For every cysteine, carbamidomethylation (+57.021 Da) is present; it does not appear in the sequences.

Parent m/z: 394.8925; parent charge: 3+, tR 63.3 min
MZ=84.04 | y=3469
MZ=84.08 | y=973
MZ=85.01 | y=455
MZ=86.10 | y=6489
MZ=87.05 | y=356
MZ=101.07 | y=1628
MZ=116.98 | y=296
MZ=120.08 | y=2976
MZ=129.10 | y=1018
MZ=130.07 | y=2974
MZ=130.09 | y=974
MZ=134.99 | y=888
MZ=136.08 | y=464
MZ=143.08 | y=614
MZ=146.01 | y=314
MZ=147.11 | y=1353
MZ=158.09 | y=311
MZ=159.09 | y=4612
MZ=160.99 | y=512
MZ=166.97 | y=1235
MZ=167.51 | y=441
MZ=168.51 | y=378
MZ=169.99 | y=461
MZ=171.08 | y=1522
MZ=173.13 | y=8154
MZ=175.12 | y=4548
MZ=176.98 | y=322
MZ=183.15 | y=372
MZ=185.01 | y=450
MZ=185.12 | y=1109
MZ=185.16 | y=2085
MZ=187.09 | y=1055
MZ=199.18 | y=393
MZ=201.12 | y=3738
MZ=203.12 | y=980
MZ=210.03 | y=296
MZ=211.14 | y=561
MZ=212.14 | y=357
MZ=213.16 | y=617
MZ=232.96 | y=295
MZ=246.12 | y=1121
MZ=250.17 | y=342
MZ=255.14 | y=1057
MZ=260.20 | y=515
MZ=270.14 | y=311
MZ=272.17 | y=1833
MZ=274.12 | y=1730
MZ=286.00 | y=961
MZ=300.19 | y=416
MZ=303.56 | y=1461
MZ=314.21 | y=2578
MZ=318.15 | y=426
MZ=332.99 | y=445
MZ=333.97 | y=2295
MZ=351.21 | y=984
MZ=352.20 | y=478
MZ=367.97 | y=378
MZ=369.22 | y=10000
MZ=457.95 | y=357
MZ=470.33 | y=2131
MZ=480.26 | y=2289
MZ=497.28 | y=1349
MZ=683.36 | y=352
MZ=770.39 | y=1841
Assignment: SLLVSWQPPR
Confidence in the match: 99%
Not ruled out: none
Modifications: none | Elemental formula: C55H87N15O14 | Explained intensity: 64% | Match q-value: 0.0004 | Protein's organism: Homo sapiens | Observed mass: 1181.656 Da | Specificity: one end was not made by the enzyme
Annotated peaks:
imm. Q-17 84.04
imm. L/I 86.10
imm. Q 101.07
y1-17 158.09
imm. W 159.09
a2 173.13
y1 175.12
y3^2 185.12
LV-28 internal 185.16
b2 201.12
LV internal 213.16
SW-28 internal 246.12
y2-17 255.14
y2 272.17
SW internal 274.12
LVS internal 300.19
b3 314.21
y3-18 351.21
y3-17 352.20
y3 369.22
y4-17 480.26
y4 497.28
y5 683.36

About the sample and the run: Species sampled: Homo sapiens. Sample details: material: aortic valve leaflet; extract: 4 M guanidine hydrochloride extract (core matrisome), deglycosylated. The enzyme used for digestion was trypsin. The instrument was Q Exactive HF, and the fragmentation method was HCD.